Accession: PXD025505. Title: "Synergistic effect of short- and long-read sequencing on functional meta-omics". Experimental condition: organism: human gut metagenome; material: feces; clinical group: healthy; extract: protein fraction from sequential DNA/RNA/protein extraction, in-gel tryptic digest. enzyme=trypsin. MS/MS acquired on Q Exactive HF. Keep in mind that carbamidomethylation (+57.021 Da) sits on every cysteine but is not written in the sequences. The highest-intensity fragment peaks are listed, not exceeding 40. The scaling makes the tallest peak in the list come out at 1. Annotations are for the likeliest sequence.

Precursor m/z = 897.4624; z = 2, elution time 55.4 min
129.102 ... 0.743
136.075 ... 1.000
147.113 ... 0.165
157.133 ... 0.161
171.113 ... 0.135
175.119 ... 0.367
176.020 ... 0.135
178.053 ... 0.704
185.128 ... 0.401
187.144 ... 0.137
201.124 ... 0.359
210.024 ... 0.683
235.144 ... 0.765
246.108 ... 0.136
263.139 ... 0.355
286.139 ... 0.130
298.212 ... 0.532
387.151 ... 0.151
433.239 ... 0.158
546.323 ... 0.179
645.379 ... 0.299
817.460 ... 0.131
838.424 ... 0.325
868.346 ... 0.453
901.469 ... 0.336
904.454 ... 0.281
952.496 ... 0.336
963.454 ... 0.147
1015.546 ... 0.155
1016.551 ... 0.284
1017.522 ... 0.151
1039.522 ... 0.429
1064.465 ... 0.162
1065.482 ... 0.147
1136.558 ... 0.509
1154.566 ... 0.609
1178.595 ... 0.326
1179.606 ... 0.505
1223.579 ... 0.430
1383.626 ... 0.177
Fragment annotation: 147.113 is y1+ +K, 838.424 is y8+, 1039.522 is y10+ +SN, 1136.558 is y11+ +P, 1223.579 is y12+ +S, 1383.626 is y13+ +C, 185.128 is b2+ +AL, 298.212 is b3+ +I, 1154.566 is b11+, 129.102 is y1-H2O+, 157.133 is a2+, 246.108 is TGS internal, 136.075 is immonium Y
Proposed peptide: ALILCSPSNPTGSVYSK
Estimated confidence: firm
Mods: only the fixed ones; Molecular formula: C78H128N20O26S; Calculated monoisotopic mass: 1792.9029 Da; Precursor mass error: +4.1 ppm; Cleavages seen: 9 of 16; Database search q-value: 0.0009